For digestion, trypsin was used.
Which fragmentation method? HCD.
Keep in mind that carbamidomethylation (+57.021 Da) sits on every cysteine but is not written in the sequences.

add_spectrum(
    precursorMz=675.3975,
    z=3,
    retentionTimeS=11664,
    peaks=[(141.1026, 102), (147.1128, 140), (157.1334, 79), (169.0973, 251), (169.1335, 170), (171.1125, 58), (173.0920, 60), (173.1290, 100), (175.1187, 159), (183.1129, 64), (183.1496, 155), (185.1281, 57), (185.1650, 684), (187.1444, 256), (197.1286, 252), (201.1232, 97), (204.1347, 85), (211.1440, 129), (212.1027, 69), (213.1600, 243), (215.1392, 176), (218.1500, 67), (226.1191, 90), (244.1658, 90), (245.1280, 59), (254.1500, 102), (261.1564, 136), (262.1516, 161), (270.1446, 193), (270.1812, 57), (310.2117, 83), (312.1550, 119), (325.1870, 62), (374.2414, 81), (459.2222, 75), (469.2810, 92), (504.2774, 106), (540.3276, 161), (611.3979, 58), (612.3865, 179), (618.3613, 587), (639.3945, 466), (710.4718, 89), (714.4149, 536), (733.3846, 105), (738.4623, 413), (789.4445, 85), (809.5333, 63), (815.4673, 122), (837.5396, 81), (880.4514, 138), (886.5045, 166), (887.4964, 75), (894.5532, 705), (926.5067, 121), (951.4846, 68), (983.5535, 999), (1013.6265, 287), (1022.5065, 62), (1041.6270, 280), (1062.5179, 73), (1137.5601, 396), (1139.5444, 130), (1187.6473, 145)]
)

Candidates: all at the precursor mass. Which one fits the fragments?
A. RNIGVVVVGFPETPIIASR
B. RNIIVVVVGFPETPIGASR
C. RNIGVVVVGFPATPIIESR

Candidate C.

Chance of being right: 99%
Fragment assignments: 983.5535 [y9]; 894.5532 [b9]; 714.4149 [y6]; 639.3945 [b6]; 738.4623 [b7]; 1013.6265 [a10]; 1041.6270 [b10]; 270.1446 [internal PAT]; 886.5045 [y8]; 262.1516 [y2]; 540.3276 [b5]; 175.1187 [y1]; 1187.6473 [y11]; 815.4673 [y7]; 504.2774 [y4]; 710.4718 [a7]; 837.5396 [b8]; 809.5333 [a8]; 245.1280 [y2-NH3]; 611.3979 [a6]; 270.1812 [internal IGV]